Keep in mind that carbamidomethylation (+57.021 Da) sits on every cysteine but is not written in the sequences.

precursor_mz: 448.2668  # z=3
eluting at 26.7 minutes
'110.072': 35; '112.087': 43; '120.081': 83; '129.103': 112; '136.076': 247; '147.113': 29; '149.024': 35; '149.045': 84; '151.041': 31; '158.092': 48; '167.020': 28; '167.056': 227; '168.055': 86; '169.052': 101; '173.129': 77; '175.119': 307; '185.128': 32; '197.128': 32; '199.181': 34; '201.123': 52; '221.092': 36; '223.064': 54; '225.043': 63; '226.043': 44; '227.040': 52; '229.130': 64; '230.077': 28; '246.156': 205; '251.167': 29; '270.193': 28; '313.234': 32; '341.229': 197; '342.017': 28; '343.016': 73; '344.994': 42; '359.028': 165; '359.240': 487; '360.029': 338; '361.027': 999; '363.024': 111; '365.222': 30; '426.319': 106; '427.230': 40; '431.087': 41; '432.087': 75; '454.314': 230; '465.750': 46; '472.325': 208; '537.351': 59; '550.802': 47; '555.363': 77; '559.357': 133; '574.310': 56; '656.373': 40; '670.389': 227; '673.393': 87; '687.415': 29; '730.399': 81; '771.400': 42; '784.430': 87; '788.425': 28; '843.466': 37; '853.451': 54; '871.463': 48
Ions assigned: [(175.119, "y1 +R"), (246.156, "y2 +A"), (359.240, "y3 +I"), (472.325, "y4 +L"), (559.357, "y5 +S"), (673.393, "y6 +N"), (788.425, "y7 +D"), (270.193, "b2 +RI"), (341.229, "b3 +A"), (454.314, "b4 +L"), (555.363, "b5 +T"), (670.389, "b6 +D"), (784.430, "b7 +N"), (871.463, "b8 +S"), (158.092, "y1-NH3"), (229.130, "y2-NH3"), (656.373, "y6-NH3"), (771.400, "y7-NH3"), (537.351, "b5-H2O"), (853.451, "b8-H2O"), (427.230, "b8-H2O++"), (313.234, "a3"), (426.319, "a4"), (843.466, "a8"), (173.129, "SL-CO internal"), (185.128, "IA internal"), (201.123, "SL internal"), (230.077, "DN internal"), (112.087, "immonium R-NH3")]
Call: RIALTDNSLIAR
ID confidence: 99%
PTMs: none
Elemental formula: C57H103N19O18
Theoretical neutral mass: 1341.7728 Da
Explained intensity: 46%
Source protein: Large ribosomal subunit protein uL30 (Rpl7, P14148)
Species: Mus musculus
Measured neutral mass: 1341.779 Da
Residues whose order the peaks leave open: R1-I2

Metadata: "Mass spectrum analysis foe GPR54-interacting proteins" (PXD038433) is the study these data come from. The sample was prepared from Mus musculus. Conditions of this sample: strain: RAW264.7; material: macrophage cell line whole-cell lysate; time: 20 minutes; extract: anti-Gpr54 immunoprecipitation, on-bead tryptic digest. Digestion: trypsin. Instrument = Q Exactive; fragmentation = HCD.